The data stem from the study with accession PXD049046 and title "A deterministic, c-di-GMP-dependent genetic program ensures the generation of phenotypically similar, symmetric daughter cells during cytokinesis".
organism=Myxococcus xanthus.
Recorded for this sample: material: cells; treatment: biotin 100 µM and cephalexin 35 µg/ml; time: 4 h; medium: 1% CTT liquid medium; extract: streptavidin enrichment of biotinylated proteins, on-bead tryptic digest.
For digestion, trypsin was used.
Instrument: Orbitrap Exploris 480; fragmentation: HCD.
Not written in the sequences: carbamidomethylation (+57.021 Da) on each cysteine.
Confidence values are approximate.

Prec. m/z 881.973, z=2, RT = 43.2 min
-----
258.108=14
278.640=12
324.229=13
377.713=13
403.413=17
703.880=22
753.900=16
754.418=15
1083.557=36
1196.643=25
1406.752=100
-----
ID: EAGVPLIFDEVITGFR [90%]
PTMs: none; Molecular formula: C82H127N19O24; Intensity explained: 74%; Bond coverage: 4 of 15; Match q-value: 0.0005; Neutral mass: 1761.931 Da; Residues the ladder does not order: E1-G3, P5-L6, F8-R16
What each peak is:
* 1083.557 = y9
* 1196.643 = y10
* 1406.752 = y12
* 703.880 = y12²⁺
* 258.108 = b3
* 324.229 = internal-PLI